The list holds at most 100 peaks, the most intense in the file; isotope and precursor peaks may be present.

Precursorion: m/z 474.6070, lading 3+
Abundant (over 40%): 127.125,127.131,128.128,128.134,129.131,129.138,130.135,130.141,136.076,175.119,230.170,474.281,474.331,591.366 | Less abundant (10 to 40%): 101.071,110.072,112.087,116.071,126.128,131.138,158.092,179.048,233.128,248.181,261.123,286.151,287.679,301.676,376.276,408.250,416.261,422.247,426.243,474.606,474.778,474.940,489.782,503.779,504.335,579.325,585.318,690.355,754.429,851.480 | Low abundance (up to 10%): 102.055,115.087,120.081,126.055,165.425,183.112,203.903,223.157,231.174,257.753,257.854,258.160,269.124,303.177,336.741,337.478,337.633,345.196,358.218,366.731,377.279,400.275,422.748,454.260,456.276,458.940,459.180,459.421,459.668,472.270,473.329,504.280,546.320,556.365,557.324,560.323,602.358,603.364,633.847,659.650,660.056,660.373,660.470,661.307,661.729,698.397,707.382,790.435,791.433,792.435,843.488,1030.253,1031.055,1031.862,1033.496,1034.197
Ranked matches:
#1 (tmt)-RSELQYIQR (confidence 99%)
PTMs: a TMT 6/10/11-plex tag on the N-terminus
Chemical formula: C59[13C]4H105N18[15N]O18
Calculated monoisotopic mass: 1420.7990 Da
Bond coverage: 6 of 8
Source protein: GEM-interacting protein (Gmip, Q6PGG2)
Species: Mus musculus
Assigned peaks: y1 (175.119), y2 (303.177), y3 (416.261), y4 (579.325), y5 (707.382), b3(2+) (301.676), b4(2+) (358.218), b5 (843.488), b5(2+) (422.247), b6(2+) (503.779), b7(2+) (560.323), y1-NH3 (158.092), y2-NH3 (286.151), y5-NH3 (690.355), b2-NH3 (456.276), b3-NH3 (585.318), b4-NH3 (698.397), precursor(3+) (474.606), imm Q (101.071), imm E (102.055), imm R-NH3 (112.087), imm Y (136.076), cleaved tag (230.170), reporter ion (126.128), reporter ion (127.125), reporter ion (127.131), reporter ion (128.128), reporter ion (128.134), reporter ion (129.131), reporter ion (129.138), reporter ion (130.135), reporter ion (130.141), reporter ion (131.138), cleaved tag isotope (231.174), b5(2+) isotope (422.748), precursor(3+) isotope (474.940), b6(2+) isotope (504.280)

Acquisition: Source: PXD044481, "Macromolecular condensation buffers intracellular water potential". Organism(s): Mus musculus. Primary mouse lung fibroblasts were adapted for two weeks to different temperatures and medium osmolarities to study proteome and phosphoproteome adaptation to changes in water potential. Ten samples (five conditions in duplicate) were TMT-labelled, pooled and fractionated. Experimental condition: material: primary lung fibroblasts; tmt channels: control, hypoosmotic, hyperosmotic, low temperature, high temperature (duplicates) mixed in one run. Enzyme used for proteolysis: trypsin. Instrument: Q Exactive (fragmentation by HCD).